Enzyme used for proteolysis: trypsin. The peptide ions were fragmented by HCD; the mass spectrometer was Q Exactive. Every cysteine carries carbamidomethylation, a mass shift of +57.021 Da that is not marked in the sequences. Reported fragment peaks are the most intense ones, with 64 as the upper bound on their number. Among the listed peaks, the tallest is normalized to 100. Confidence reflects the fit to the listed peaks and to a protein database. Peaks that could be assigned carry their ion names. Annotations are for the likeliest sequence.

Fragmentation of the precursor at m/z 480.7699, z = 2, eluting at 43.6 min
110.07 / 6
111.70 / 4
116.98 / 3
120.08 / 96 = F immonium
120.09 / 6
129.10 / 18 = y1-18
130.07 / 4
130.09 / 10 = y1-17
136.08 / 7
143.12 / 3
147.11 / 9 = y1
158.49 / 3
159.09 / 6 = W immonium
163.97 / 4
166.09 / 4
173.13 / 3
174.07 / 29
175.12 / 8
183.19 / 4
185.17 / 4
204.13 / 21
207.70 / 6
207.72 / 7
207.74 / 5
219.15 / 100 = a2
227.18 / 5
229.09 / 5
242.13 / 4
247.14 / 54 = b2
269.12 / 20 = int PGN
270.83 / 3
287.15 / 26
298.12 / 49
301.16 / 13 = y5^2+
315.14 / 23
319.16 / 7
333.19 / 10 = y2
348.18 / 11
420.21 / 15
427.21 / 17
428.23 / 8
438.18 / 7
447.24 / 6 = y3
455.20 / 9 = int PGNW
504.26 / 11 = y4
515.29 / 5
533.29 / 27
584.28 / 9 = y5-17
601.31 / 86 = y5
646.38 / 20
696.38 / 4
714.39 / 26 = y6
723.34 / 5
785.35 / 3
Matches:
1. FVIPGNWK [99%]
Mods: none
Formula: C48H69N11O10
Theoretical neutral mass: 959.5229 Da
Share of listed intensity explained: 56%
Backbone bonds with an ion: 6 of 7
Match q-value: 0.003
Observed mass: 959.525 Da
Cleavage: one end was not made by the enzyme